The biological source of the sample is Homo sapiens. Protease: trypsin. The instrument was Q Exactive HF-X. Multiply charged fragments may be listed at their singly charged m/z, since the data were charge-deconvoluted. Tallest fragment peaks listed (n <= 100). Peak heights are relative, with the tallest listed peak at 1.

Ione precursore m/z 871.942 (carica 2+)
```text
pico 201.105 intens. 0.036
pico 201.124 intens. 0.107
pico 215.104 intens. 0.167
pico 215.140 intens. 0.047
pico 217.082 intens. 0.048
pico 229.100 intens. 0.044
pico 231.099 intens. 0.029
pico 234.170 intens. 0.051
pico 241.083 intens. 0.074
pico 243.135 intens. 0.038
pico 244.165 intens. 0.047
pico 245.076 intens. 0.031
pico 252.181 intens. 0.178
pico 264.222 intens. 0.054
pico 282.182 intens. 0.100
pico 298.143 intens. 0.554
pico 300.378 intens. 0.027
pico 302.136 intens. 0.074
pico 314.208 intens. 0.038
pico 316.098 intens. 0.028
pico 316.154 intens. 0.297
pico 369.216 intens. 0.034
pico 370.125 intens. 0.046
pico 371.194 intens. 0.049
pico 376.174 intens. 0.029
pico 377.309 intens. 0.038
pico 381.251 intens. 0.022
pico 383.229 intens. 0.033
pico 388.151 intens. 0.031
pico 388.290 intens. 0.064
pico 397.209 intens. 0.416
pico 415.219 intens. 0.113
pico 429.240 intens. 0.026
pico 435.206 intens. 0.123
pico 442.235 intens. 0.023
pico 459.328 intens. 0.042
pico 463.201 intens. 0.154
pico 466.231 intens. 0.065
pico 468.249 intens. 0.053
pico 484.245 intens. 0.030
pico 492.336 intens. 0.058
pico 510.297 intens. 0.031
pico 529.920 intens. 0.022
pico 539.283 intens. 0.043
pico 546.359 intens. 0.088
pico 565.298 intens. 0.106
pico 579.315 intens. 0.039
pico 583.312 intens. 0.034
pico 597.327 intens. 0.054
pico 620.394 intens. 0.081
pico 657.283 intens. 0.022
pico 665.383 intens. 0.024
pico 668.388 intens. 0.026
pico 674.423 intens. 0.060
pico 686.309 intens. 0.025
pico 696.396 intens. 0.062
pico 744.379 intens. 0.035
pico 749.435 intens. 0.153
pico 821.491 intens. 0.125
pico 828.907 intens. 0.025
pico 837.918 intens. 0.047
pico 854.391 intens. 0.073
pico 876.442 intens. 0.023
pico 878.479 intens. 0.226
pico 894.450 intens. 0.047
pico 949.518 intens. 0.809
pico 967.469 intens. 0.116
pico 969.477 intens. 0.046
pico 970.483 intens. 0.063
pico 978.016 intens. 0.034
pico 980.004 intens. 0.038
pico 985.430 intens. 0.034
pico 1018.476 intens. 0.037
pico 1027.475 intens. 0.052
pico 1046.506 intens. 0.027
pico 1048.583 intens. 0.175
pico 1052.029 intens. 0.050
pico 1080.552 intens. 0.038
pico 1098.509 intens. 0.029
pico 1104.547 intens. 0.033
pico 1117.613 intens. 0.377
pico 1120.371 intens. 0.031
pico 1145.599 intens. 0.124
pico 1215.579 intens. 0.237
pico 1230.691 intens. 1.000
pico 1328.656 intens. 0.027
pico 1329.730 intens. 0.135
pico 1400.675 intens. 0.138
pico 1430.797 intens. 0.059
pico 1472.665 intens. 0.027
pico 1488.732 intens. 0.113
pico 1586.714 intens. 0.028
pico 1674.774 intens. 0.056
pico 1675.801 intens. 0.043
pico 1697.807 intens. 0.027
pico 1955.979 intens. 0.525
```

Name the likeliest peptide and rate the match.
- DVTVLS(ph)VAEEQDLLK(+4) [99%]

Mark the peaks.
VT internal	201.124
b2+	215.104
y2+	264.222
b3-H2O+	298.143
TVL internal	314.208
b3+	316.154
y3+	377.309
b4-H2O+	397.209
b4+	415.219
y4+	492.336
b5-H2O+	510.297
b6-H3PO4+	597.327
y5+	620.394
y12-H3PO4++	665.383
b7-H3PO4+	696.396
y6+	749.435
y7+	878.479
y8+	949.518
y9+	1048.583
y10-H3PO4+	1117.613
y10+	1215.579
y11-H3PO4+	1230.691
y11+	1328.656
y13-H3PO4+	1430.797